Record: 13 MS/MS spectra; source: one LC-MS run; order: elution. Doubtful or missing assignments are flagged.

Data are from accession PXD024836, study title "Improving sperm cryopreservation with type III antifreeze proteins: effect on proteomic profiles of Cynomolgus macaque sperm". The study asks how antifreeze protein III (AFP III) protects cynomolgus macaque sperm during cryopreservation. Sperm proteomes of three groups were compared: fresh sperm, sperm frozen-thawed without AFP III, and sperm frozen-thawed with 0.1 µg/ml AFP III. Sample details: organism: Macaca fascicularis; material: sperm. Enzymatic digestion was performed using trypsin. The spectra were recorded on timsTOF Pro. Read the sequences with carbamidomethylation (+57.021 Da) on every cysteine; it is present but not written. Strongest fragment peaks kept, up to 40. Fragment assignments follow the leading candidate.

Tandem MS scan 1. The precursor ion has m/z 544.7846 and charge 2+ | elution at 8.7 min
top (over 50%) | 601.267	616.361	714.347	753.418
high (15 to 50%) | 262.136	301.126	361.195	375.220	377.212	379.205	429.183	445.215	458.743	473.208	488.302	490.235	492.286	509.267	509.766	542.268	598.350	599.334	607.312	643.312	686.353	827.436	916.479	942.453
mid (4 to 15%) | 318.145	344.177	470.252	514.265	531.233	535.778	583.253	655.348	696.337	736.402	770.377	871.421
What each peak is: 262.136 = y2; 375.220 = y3; 488.302 = y4; 599.334 = y5; 490.235 = b4; 601.267 = b5; 714.347 = b6; 827.436 = b7; 942.453 = b8; 473.208 = b4-NH3; 583.253 = b5-H2O; 696.337 = b6-H2O; 686.353 = a6; 535.778 = precursor-H2O 2+
Suggested sequence: SM(ox)VRE(-h2o)LIDK
Confidence in the match: likely, 65%
Lower-ranked matches: S(-h2o)M(ox)VRELIDK [unlikely, 20%]
The peaks do not settle the modification site.
Neutral mass: 1087.555 Da

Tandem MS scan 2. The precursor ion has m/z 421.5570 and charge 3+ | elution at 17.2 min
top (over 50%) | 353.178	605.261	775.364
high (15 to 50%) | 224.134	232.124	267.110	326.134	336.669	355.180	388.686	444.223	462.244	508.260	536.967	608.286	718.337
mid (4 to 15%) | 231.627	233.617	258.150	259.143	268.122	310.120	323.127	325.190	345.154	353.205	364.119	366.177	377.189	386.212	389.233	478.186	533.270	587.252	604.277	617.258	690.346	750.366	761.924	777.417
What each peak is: nothing assigned
Suggested sequence: unidentified
Neutral mass: 1261.649 Da

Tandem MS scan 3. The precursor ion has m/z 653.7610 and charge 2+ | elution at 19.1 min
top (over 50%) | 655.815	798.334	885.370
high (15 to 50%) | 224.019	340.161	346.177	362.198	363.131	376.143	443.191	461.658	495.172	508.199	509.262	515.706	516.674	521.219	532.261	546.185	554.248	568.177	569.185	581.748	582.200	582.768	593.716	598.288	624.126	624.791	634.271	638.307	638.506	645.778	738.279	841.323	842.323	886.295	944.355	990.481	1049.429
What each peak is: 362.198 = y4; 509.262 = y5; 638.307 = y6; 798.334 = y7; 885.370 = y8; 443.191 = y8 2+; 515.706 = y9-H2O 2+
Suggested sequence: EEYSCEFGSAK
Confidence in the match: confident, 99%
Lower-ranked matches: none close
Modifications: only the fixed ones | Formula: C55H79N13O22S | Explained intensity: 32% | Neutral mass: 1305.507 Da

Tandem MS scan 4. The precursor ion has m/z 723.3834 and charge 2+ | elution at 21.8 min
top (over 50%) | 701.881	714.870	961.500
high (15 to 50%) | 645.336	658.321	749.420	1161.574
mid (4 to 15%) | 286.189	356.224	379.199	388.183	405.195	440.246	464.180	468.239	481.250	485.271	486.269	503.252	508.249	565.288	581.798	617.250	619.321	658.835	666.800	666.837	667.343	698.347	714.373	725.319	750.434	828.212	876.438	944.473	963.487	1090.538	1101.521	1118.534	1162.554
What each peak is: 379.199 = y3; 508.249 = y4; 749.420 = y6; 961.500 = y8; 481.250 = y8 2+; 1090.538 = y9; 1161.574 = y10; 666.837 = y11 2+; 356.224 = b3; 485.271 = b4; 944.473 = y8-NH3; 658.321 = y11-NH3 2+; 468.239 = b4-NH3; 565.288 = b5-NH3; 714.373 = precursor-H2O 2+; 714.870 = precursor-NH3 2+; 667.343 = y11 2+ M+1
Suggested sequence: IK(carb)AEPDKIEGFR
Confidence in the match: possible, 55%
Lower-ranked matches: (carb)-IKAEPDKIEGFR [unlikely, 35%]
The peaks do not settle the modification site.
Neutral mass: 1444.752 Da

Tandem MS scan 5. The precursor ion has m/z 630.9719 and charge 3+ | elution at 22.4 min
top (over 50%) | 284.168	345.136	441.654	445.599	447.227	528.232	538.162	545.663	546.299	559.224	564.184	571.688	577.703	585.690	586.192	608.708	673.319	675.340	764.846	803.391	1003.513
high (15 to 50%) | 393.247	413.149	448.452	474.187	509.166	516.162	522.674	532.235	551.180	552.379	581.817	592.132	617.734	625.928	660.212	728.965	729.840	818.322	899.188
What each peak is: 284.168 = y2; 447.227 = y3; 546.299 = y4; 675.340 = y5; 803.391 = y6; 1003.513 = y8; 673.319 = b8; 729.840 = y13-NH3 2+; 345.136 = int ASEG
Suggested sequence: IGSASEGAQSSLQEVYHK
Confidence in the match: probable, 90%
Lower-ranked matches: none close
Modifications: none | Formula: C80H127N23O30 | Explained intensity: 29% | Neutral mass: 1889.894 Da

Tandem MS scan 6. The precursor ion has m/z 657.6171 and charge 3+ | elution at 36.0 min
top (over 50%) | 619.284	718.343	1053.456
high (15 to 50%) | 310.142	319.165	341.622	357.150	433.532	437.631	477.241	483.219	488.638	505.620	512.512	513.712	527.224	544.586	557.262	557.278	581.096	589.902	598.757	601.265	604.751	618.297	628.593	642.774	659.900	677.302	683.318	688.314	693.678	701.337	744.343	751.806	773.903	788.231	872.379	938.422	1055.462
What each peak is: 319.165 = y3; 619.284 = y5; 310.142 = y5 2+; 718.343 = y6; 938.422 = y8; 1053.456 = y9; 557.278 = b5; 688.314 = b6; 601.265 = y5-H2O; 701.337 = y6-NH3
Suggested sequence: PMQLSMTEDGYVHYGDK
Confidence in the match: probable, 90%
Lower-ranked matches: none close
Modifications: none | Formula: C85H127N21O29S2 | Explained intensity: 32% | Neutral mass: 1969.829 Da

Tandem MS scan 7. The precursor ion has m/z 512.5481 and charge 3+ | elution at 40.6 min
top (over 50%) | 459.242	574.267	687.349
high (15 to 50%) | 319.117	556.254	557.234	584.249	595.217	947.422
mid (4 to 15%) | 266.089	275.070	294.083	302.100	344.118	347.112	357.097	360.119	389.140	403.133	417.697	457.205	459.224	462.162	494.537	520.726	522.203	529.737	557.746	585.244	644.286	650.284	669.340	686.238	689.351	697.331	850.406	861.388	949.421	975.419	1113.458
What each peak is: 459.242 = y3; 574.267 = y4; 687.349 = y5; 850.406 = y6; 947.422 = y7; 686.238 = b5; 556.254 = y4-H2O; 557.234 = y4-NH3; 669.340 = y5-H2O; 529.737 = y8-NH3 2+; 319.117 = int CW-CO; 347.112 = int CW; 389.140 = int QN(-nh3)Y
Suggested sequence: NCWQN(-nh3)YLDFHR
Confidence in the match: possible, 60%
Lower-ranked matches: N(-nh3)CWQNYLDFHR [unlikely, 5%]; NCWQ(-nh3)NYLDFHR [unlikely, 5%]
The peaks do not settle the modification site.
Neutral mass: 1534.622 Da

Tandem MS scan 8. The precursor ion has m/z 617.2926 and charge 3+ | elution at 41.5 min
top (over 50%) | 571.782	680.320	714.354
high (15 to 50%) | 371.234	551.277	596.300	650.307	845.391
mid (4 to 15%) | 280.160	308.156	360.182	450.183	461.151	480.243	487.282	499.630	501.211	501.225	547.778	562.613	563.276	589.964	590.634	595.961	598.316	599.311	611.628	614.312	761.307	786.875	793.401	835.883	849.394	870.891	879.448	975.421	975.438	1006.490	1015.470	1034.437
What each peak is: 480.243 = y4; 551.277 = y5; 680.320 = y6; 793.401 = y7; 371.234 = b3; 714.354 = b6; 845.391 = b7; 650.307 = b11 2+; 487.282 = y5-CH4SO; 595.961 = precursor-CH4SO 3+
Suggested sequence: TIRPMDMET(-h2o)IEASVM(ox)K
Confidence in the match: unlikely, 25%
Lower-ranked matches: TIRPMDME(-h2o)TIEASVM(ox)K [unlikely, 15%]
The peaks do not settle the modification site.
Neutral mass: 1848.856 Da

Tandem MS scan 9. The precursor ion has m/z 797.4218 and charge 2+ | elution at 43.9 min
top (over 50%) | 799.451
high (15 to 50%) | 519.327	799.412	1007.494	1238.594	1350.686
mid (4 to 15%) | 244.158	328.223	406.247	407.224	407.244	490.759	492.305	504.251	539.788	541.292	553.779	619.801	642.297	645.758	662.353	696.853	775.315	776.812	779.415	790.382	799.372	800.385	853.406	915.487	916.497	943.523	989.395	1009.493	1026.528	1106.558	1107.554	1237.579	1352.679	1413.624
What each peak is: nothing assigned
Suggested sequence: none found
Neutral mass: 1592.829 Da

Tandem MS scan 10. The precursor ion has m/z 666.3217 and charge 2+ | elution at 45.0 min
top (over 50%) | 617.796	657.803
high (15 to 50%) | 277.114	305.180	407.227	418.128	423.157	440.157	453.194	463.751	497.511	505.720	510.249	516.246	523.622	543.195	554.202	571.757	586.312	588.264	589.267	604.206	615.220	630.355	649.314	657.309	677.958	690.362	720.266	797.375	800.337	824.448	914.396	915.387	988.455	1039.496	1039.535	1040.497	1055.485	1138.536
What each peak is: 305.180 = y3; 617.796 = y11 2+; 554.202 = b5; 800.337 = b7; 914.396 = b8; 657.309 = precursor-H2O 2+; 657.803 = precursor-NH3 2+
Suggested sequence: PPDDEFVNIASK
Confidence in the match: possible, 50%
Lower-ranked matches: none close
Neutral mass: 1330.629 Da

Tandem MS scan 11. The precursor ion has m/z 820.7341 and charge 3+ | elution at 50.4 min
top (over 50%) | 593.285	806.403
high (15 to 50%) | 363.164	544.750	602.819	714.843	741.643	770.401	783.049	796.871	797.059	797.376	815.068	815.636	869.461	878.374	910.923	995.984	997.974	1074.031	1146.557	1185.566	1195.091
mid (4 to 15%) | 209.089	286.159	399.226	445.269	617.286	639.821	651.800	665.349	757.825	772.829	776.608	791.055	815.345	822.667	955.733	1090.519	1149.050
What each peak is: 878.374 = y7; 544.750 = y9 2+; 1185.566 = y10; 593.285 = y10 2+; 714.843 = y12 2+; 995.984 = y16 2+; 1146.557 = y19 2+; 1195.091 = y20 2+; 797.059 = y20 3+; 770.401 = b7; 869.461 = b8; 1149.050 = b20-NH3 2+; 815.068 = precursor-NH3 3+
Suggested sequence: APTSIK(carb)EVYKDPPLCAWEANK
Confidence in the match: unlikely, 30%
Lower-ranked matches: none close
Neutral mass: 2459.180 Da

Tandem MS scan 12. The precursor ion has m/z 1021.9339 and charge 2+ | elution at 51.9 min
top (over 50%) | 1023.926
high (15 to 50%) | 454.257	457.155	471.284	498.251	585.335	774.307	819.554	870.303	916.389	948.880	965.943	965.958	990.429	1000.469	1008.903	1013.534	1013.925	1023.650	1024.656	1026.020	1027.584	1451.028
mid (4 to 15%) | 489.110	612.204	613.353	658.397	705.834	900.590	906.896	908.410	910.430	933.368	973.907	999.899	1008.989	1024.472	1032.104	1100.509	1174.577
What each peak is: 471.284 = y4; 585.335 = y5; 916.389 = y15 2+; 870.303 = b7; 454.257 = y4-NH3
Suggested sequence: PNMCGM(ox)YCSDLLNPNLK
Confidence in the match: possible, 40%
Lower-ranked matches: PNM(ox)CGMYCSDLLNPNLK [unlikely, 30%]
The peaks do not settle the modification site.
Neutral mass: 2041.853 Da

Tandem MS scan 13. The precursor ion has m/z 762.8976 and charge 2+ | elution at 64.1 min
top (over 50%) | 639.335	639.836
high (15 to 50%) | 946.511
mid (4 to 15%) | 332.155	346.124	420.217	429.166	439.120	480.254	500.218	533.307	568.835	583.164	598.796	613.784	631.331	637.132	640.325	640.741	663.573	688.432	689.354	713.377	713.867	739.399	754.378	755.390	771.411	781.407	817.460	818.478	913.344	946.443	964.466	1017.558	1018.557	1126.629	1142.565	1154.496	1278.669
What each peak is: 688.432 = y6; 946.511 = y8; 1017.558 = y9; 639.335 = y11 2+; 346.124 = int EES; 639.836 = y11 2+ M+1; 1018.557 = y9 M+1
Suggested sequence: VFPYAEESLSLLR picked at isotope +1
Confidence in the match: likely, 75%
Lower-ranked matches: none close
Neutral mass: 1523.781 Da (M+1 peak)